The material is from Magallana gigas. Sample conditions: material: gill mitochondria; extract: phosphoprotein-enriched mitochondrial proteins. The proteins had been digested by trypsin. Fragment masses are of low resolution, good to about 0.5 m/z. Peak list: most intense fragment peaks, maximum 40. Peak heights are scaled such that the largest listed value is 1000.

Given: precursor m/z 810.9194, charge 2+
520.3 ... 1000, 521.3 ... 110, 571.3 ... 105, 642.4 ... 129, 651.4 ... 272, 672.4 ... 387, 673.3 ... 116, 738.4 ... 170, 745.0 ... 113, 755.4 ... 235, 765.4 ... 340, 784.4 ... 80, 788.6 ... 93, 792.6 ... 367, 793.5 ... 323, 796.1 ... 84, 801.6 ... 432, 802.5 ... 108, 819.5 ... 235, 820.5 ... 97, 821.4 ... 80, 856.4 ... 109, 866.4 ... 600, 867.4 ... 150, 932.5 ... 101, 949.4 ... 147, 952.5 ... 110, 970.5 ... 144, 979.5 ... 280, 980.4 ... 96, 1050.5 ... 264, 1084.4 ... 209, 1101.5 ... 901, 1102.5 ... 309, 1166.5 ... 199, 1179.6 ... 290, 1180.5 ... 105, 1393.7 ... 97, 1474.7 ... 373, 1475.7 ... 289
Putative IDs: {"NLDVEALTNMPYLK": 0.99}
Formula: C72H117N17O23S
Calculated mass: 1619.8229 Da
Cleavages seen: 9 of 13
Precursor neutral mass: 1619.824 Da
Order not shown by the fragments: N1-L2, D3-V4, P11-L13
Peaks accounted for: 520.3 -> y4; 1101.5 -> b10; 866.4 -> y7; 801.6 -> prec-H2O 2+; 1474.7 -> b13; 765.4 -> y6; 1102.5 -> b10 M+1; 1179.6 -> y10; 1475.7 -> b13 M+1; 979.5 -> y8; 651.4 -> y5; 1050.5 -> y9; 755.4 -> b7; 1084.4 -> b10-NH3; 738.4 -> b7-NH3; 867.4 -> y7 M+1; 970.5 -> b9; 642.4 -> b6; 745.0 -> y13-H2O 2+; 521.3 -> y4 M+1; 952.5 -> b9-H2O; 856.4 -> b8; 571.3 -> b5; 1393.7 -> y12; 980.4 -> y8 M+1